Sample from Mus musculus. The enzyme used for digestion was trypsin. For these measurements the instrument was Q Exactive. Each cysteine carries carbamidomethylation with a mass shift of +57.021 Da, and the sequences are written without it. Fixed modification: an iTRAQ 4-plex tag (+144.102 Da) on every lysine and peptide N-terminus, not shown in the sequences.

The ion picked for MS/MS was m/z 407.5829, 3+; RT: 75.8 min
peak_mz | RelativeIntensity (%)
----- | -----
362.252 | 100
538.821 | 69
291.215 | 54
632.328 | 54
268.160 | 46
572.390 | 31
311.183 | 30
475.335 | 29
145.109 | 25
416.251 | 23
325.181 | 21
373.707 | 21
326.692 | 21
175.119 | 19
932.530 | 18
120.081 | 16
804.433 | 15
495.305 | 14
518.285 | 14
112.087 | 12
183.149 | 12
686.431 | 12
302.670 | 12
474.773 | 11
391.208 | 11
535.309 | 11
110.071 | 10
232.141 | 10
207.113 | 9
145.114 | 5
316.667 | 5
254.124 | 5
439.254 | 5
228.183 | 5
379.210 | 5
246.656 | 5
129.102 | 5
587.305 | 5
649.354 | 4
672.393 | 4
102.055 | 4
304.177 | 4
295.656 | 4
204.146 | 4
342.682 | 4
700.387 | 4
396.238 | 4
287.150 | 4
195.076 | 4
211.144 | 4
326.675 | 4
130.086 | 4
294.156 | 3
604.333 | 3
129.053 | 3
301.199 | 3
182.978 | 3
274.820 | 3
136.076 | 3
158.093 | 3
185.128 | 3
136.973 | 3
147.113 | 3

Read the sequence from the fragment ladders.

Precursor at m/z 407.5829 and 3+, hence neutral mass 1219.727 Da.

We read the y series from the C-terminus, starting from water plus a proton (19.018):
y1 291.215: +272.197 = K(+144.10)
y2 362.252: +71.037 = A
y3 475.335: +113.083 = L/I
y4 572.390: +97.055 = P
y5 686.431: +114.041 = N
MH+ - last y ion: 534.30 = an unresolved gap

b series, read from the N-terminus, starting from a proton (1.007):
b1 232.141: +231.134 = S with the terminal +144.10
b2 379.210: +147.069 = F
b3 535.309: +156.099 = R
b4 649.354: +114.045 = N

The spectrum is assigned to SFRNPLAK, calculated mass 1219.728 Da. These steps cannot tell L from I.

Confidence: very high
Labelled peaks: [(112.087, "imm. R-NH3"), (120.081, "imm. F"), (145.109, "tag ion"), (183.149, "internal-PL-CO"), (185.128, "internal-LA"), (204.146, "a1"), (211.144, "internal-PL"), (232.141, "b1"), (268.160, "b3++"), (291.215, "y1"), (304.177, "internal-FR"), (316.667, "b4-NH3++"), (325.181, "b4++"), (362.252, "y2"), (373.707, "b5++"), (379.210, "b2"), (475.335, "y3"), (495.305, "y7++"), (518.285, "b3-NH3"), (535.309, "b3"), (572.390, "y4"), (632.328, "b4-NH3"), (649.354, "b4"), (686.431, "y5")]